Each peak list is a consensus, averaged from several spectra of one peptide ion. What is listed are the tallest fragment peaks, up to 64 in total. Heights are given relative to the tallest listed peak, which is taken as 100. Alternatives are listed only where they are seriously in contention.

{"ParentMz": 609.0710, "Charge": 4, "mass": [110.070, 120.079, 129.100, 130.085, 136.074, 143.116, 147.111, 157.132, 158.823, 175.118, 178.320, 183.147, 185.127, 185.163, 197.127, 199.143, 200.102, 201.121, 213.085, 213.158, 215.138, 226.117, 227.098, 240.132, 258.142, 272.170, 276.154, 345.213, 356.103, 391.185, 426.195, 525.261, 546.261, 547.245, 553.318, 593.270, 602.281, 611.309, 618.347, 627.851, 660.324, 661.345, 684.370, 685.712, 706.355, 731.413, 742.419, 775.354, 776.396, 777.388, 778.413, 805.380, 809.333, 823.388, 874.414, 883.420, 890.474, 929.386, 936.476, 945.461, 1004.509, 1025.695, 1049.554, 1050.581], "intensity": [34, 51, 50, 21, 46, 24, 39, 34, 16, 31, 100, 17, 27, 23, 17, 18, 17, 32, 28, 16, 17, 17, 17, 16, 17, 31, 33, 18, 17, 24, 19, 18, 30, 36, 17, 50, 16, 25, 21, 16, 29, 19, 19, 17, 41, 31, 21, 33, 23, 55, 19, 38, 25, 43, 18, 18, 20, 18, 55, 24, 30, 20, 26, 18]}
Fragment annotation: 110.070 imm(H) | 175.118 y1 | 547.245 y4 | 660.324 y5 | 775.354 y6 | 776.396 y14-NH3²⁺ | 874.414 y7 | 945.461 y8
Putative peptide: TTHILEVAPEAQVVAVDIDEQR (strong)
Bonds covered: 6 of 21 | Species: Escherichia coli | Residues the ladder does not order: T1-V14, D19-Q21

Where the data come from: Biological source: Escherichia coli. For these spectra the fragmentation method was HCD.